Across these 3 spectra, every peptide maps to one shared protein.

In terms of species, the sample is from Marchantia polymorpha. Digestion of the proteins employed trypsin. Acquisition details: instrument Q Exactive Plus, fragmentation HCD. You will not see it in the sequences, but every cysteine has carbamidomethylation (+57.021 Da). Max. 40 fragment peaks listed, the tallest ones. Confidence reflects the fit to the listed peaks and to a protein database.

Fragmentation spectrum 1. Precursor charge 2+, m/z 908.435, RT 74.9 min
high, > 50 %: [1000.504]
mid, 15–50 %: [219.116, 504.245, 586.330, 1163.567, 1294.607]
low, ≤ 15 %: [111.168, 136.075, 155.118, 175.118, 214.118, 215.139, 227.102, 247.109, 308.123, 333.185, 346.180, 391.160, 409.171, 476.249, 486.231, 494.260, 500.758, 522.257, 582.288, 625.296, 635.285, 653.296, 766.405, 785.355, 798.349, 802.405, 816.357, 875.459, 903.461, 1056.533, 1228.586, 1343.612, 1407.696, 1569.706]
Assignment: SGYTLMYPTSEPGVTGR
Conf.: 0.99
Ion assignments: 1000.50: y10 | 1163.57: y11 | 1294.61: y12 | 586.33: y6 | 504.25: b5-H2O | 391.16: b4-H2O | 136.08: immonium Y | 635.29: b6-H2O | 522.26: b5 | 409.17: b4 | 653.30: b6 | 798.35: b7-H2O | 333.19: y3 | 1407.70: y13 | 494.26: a5 | 215.14: int. TL | 816.36: b7 | 308.12: b3 | 582.29: y11++ | 227.10: int. EP | 175.12: y1 | 625.30: a6 | 500.76: y10++ | 802.41: y8 | 903.46: y9 | 346.18: int. TLM

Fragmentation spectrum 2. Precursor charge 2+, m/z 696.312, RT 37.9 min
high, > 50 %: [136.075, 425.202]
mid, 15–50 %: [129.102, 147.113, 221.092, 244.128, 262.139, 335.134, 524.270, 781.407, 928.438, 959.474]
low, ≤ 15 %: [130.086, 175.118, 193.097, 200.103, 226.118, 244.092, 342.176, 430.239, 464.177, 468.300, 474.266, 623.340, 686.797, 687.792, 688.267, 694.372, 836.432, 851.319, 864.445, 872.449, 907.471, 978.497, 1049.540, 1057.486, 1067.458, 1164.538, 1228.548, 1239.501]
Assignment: YGNEM[Oxidation]SAVVYDK
Conf.: 0.99
Ion assignments: 136.08: immonium Y | 425.20: y3 | 524.27: y4 | 262.14: y2 | 781.41: y7 | 147.11: y1 | 221.09: b2 | 928.44: y8 | 129.10: y1-H2O | 244.13: y2-H2O | 335.13: b3 | 623.34: y5 | 1228.55: y11 | 694.37: y6 | 864.45: y8-CH4SO | 1057.49: y9 | 687.79: prec-NH3++ | 464.18: b4 | 130.09: y1-NH3 | 244.09: int. NE | 193.10: a2 | 851.32: b8-NH3

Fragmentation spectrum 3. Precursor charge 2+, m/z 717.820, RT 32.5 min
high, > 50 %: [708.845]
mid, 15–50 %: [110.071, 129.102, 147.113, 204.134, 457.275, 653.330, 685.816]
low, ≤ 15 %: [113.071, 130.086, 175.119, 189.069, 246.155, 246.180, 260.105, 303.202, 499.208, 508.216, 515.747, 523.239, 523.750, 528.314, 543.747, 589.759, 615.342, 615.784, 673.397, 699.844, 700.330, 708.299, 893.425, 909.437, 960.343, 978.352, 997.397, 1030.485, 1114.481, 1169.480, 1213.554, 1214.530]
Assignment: GM[Oxidation]AEHDYSAPGGVK
Conf.: 0.99
Ion assignments: 685.82: prec-CH4SO++ | 457.28: y5 | 147.11: y1 | 129.10: y1-H2O | 110.07: immonium H | 303.20: y3 | 130.09: y1-NH3 | 1213.55: y12-NH3 | 515.75: y10++ | 893.43: y9 | 615.78: y12++ | 615.34: y7 | 1030.49: y10 | 978.35: b9 | 960.34: b9-H2O | 528.31: y6 | 246.18: y2

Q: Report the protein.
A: Lipoxygenase (AXG93_2507s1220, A0A176W5K5).

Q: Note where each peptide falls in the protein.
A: YGNEMSAVVYDK (704-715), GMAEHDYSAPGGVK (732-745), SGYTLMYPTSEPGVTGR (961-977).

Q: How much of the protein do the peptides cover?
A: 43 of 985 residues covered (4%).